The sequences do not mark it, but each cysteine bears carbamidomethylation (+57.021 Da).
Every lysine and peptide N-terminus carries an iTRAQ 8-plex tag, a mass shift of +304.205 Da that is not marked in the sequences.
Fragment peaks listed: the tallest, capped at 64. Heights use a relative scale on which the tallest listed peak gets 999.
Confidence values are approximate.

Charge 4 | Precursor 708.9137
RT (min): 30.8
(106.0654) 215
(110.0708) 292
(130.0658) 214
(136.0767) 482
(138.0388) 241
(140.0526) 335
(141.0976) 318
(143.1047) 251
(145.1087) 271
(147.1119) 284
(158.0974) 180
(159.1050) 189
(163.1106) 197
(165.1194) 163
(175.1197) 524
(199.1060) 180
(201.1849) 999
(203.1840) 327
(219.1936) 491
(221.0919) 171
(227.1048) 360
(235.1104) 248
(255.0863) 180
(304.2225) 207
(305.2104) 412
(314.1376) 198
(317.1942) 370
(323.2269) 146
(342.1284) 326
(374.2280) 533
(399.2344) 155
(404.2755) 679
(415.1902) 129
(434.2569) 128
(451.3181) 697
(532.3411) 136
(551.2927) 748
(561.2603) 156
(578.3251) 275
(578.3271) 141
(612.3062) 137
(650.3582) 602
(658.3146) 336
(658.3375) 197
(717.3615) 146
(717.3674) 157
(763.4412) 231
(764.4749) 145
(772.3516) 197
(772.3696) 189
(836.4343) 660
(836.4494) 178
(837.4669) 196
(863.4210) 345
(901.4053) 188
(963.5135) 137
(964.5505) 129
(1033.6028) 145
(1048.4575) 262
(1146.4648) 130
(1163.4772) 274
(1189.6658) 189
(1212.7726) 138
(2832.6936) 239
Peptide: VPGFRPGKPVPESILVGYVGR [0.90]
Mods: only the fixed ones
Formula: C118[13C]14H214N34[15N]2O32
Calculated monoisotopic mass: 2831.6635 Da
Precursor mass error: -13.3 ppm
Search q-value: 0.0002
Order taken from the database: P2-V10, P11-I14, G17-G20
Peak identities: {"Y immonium": 136.08, "y1": 175.12, "whole tag": 305.21, "b1": 404.28, "y5": 551.29, "y6": 650.36, "y7": 763.44, "b9-NH3^2+": 764.47, "y11": 1189.67}

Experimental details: Sample origin: Arachis hypogaea. The sample: run type: fraction series; material: shell; extract: high-pH reversed-phase peptide fraction; itraq channels: mixed treatment conditions. Proteins were proteolysed with trypsin. Which instrument? TripleTOF 5600.